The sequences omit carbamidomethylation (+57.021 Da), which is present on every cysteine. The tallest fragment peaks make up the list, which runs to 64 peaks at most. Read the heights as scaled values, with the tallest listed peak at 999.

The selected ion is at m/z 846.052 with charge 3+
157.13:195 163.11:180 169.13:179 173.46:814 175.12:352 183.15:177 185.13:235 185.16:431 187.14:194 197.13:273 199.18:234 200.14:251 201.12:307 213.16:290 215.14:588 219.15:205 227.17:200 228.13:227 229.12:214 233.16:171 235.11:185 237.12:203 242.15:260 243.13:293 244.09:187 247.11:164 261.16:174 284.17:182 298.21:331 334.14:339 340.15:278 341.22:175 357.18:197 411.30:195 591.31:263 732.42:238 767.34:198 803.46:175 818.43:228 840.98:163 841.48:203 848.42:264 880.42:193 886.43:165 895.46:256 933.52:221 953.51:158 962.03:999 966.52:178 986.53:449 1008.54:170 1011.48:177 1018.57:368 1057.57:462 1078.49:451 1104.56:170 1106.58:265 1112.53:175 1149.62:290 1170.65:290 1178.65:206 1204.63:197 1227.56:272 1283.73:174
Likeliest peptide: ADFVACSNPAYLDTYDMVQDLK (0.60)
Neutral mass: 2535.134 Da
Peak annotations: 334.14: b(3), 1227.56: y(10), 848.42: y(7), 1011.48: y(8), 1112.53: y(9)

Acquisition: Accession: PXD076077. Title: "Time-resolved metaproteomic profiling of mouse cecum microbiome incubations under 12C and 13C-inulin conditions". Protein cleavage by trypsin. Acquisition: HCD on Orbitrap Fusion.